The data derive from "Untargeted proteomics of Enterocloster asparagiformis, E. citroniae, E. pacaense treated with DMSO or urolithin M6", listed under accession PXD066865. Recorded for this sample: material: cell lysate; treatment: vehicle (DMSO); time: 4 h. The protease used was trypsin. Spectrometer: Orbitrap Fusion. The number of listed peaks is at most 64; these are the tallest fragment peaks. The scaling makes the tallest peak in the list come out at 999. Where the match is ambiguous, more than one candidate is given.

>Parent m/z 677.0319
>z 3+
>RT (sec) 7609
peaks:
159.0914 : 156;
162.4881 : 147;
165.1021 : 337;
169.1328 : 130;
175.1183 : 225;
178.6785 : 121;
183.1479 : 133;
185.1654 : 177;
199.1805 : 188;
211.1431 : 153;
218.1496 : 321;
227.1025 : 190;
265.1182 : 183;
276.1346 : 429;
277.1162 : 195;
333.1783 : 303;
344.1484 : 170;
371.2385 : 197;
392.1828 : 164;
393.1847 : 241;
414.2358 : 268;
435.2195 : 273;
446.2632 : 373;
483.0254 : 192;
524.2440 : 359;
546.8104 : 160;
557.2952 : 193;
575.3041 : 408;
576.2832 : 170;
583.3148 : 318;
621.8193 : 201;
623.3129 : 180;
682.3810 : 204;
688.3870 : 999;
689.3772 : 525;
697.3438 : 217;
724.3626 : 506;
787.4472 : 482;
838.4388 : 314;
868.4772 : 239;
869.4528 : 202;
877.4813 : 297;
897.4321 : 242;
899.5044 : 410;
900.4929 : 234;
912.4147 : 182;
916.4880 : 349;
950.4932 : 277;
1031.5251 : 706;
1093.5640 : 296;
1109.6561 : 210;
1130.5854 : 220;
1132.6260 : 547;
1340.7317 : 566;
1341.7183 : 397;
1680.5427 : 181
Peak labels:
183.1479  int. LP-CO
211.1431  int. LP
218.1496  y2
276.1346  b2
333.1783  y3
414.2358  int. DGKL
446.2632  y4
557.2952  b10^2+
575.3041  y5
576.2832  b5
621.8193  b11^2+
688.3870  y6
787.4472  y7
868.4772  y16-H2O^2+
877.4813  y16^2+
899.5044  b8
916.4880  y8
1031.5251  y9
1130.5854  y10
1340.7317  y12
1341.7183  b12
Top candidate: FQDGKLPLVDEVIELDAK (99%)
Chemical formula: C92H149N21O30
Theoretical neutral mass: 2028.0779 Da
Precursor error: -2.0 ppm
Matched intensity: 47%
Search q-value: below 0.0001
Organism: [Clostridium] asparagiforme
Residues whose order the peaks leave open: F1-Q2, D3-K5, P7-L8, A17-K18